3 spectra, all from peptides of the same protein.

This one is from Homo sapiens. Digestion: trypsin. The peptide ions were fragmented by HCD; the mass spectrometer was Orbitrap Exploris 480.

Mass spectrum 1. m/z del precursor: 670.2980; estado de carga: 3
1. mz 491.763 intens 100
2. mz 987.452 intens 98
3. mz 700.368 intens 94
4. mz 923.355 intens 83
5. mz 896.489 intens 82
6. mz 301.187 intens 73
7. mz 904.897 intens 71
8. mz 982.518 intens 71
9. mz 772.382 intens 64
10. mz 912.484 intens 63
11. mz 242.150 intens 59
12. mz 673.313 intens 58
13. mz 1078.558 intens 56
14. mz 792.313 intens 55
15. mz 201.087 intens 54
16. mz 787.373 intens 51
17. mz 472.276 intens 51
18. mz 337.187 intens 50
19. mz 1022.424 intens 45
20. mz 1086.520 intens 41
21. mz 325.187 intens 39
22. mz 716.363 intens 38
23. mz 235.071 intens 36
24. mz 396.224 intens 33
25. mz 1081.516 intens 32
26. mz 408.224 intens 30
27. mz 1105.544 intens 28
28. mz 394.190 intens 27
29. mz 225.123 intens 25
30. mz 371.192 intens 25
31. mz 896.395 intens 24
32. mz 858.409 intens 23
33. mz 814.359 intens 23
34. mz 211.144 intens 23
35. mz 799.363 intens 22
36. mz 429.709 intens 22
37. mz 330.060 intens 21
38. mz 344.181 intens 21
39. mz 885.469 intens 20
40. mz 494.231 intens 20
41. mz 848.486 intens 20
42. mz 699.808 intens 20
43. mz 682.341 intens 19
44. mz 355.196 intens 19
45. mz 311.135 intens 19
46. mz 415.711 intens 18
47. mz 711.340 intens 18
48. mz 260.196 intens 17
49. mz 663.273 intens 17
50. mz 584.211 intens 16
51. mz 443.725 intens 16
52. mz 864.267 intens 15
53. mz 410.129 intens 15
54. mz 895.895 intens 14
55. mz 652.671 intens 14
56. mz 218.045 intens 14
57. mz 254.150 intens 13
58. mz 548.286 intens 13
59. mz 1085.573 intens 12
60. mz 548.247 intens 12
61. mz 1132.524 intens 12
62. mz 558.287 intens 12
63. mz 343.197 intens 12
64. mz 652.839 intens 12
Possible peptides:
* AEPRQEFEVMEDHAGTY: confident
Assigned peaks: {"b2": 201.087, "b7(2+)": 429.709, "b8(2+)": 494.231, "y5": 548.247, "y6": 663.273, "b6": 711.340, "int(PRQEFE)": 787.373, "y7": 792.313, "b7": 858.409, "y15-18(2+)": 895.895, "y15-18(2+)+i": 896.395, "y15(2+)": 904.897, "y8": 923.355, "b8": 987.452, "y9": 1022.424, "b9": 1086.520}

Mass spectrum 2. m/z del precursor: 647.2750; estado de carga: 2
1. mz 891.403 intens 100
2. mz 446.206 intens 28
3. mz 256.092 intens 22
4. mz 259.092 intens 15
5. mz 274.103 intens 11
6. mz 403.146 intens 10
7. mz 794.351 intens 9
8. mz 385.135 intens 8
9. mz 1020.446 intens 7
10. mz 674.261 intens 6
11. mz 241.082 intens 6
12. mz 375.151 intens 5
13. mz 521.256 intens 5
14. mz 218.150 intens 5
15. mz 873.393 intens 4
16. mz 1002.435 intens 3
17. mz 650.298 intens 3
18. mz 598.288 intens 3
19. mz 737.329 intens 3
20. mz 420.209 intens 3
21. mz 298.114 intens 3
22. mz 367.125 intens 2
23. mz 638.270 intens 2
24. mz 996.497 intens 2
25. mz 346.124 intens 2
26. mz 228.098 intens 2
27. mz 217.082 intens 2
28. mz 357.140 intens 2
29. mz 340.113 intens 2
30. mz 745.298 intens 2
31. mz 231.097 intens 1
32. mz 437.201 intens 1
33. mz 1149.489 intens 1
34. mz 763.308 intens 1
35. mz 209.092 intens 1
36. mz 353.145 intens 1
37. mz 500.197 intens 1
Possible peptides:
* GSEEPGSETSDAK: confident
Assigned peaks: {"int(SE)": 217.082, "y2": 218.150, "int(ET)": 231.097, "int(EE-18)": 241.082, "b3-18": 256.092, "int(EE)": 259.092, "b3": 274.103, "int(SEE)": 346.124, "a4": 375.151, "b4-18": 385.135, "b4": 403.146, "y4": 420.209, "y9-18(2+)": 437.201, "y9(2+)": 446.206, "b5": 500.197, "y5": 521.256, "precursor-18(2+)": 638.270, "y6": 650.298, "y7": 737.329, "y8": 794.351, "y9-18": 873.393, "y9": 891.403, "y10-18": 1002.435, "y10": 1020.446, "y11": 1149.489}

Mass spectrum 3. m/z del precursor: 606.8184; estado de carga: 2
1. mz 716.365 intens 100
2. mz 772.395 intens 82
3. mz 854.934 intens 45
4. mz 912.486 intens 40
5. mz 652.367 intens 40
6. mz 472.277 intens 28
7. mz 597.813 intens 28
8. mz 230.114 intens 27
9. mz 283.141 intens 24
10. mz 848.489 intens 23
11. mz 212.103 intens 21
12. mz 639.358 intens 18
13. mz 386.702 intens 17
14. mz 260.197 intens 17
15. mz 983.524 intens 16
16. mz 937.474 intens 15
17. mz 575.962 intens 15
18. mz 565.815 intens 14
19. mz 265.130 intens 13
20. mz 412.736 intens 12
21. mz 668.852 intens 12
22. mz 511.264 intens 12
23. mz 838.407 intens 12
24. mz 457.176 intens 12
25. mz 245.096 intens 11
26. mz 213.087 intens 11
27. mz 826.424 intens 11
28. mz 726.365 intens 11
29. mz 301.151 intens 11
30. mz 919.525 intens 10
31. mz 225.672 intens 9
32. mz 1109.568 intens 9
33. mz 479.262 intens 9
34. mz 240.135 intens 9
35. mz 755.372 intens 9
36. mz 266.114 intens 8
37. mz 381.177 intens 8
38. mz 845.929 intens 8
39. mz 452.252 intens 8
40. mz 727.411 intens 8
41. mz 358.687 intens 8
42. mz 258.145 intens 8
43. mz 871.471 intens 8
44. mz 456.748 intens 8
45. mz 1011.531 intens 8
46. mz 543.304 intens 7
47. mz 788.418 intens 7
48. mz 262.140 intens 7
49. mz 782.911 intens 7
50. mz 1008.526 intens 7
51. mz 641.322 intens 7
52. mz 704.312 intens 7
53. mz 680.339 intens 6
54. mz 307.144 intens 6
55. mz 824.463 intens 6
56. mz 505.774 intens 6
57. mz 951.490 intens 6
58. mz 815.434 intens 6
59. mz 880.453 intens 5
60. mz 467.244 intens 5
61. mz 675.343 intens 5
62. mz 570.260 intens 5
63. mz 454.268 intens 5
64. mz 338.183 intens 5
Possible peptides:
* QTAPVPM(ox)PDLK: fairly confident
Assigned peaks: {"b2-18": 212.103, "b2-17": 213.087, "b2": 230.114, "y2": 260.197, "b3-18": 283.141, "b3": 301.151, "y6(2+)": 358.687, "b4-17": 381.177, "y4-18": 454.268, "y8(2+)": 456.748, "int(PM(ox)PD)": 457.176, "y4": 472.277, "b5-18": 479.262, "int(PM(ox)PDL)": 570.260, "precursor-18(2+)": 597.813, "y6-64": 652.367, "y6": 716.365, "y7": 815.434, "b8": 838.407, "y8-64": 848.489, "y8": 912.486, "y9-64": 919.525, "y9": 983.524}

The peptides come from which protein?
Microtubule-associated protein tau (MAPT, P10636).

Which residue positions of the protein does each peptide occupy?
AEPRQEFEVMEDHAGTY (2-18), GSEEPGSETSDAK (55-67), QTAPVPMPDLK (561-571).

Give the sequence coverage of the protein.
Residue count: 41 covered of 758 total (5%).